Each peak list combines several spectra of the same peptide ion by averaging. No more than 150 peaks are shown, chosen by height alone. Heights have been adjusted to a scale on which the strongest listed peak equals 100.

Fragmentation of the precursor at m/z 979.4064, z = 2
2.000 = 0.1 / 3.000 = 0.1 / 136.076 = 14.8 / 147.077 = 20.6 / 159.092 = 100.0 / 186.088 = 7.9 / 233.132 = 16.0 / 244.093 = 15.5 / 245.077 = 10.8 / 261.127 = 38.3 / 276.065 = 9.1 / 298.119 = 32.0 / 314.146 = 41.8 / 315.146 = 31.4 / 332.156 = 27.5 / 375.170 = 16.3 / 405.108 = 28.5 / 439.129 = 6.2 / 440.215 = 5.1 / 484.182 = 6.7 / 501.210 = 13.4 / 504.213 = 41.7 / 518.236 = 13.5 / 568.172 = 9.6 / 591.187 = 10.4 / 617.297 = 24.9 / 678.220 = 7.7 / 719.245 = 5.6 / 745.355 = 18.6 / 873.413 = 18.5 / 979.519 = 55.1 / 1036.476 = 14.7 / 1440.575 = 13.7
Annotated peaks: 136.076 immonium Y; 147.077 y2; 159.092 immonium W; 186.088 y3-H2O; 233.132 a2; 244.093 int NE; 245.077 int DE; 261.127 b2; 276.065 int C[Carbamidomethyl]D; 314.146 y4-H2O; 315.146 int WQ; 332.156 y4; 375.170 b3; 405.108 int C[Carbamidomethyl]DE; 439.129 int YC[Carbamidomethyl]D; 440.215 b4-CH4SO; 501.210 y5-NH3; 504.213 b4; 518.236 y5; 568.172 int YC[Carbamidomethyl]DE; 591.187 int C[Carbamidomethyl]DEW; 617.297 b5; 745.355 b6; 873.413 b7; 1036.476 b8; 1440.575 b11
Assignment: M[Oxidation]LNELQQYC[Carbamidomethyl]DEWQGGA (99%)
Mods: oxidation on M1 and carbamidomethylation on C9
Formula: C82H120N22O30S2
Calculated mass: 1956.7982 Da
Matched intensity: 84%
Order not fixed by the main ion series: M1-L2, C9-E11, Q13-G14, G15-A16

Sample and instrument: Organism(s): Escherichia coli. Fragmented by HCD.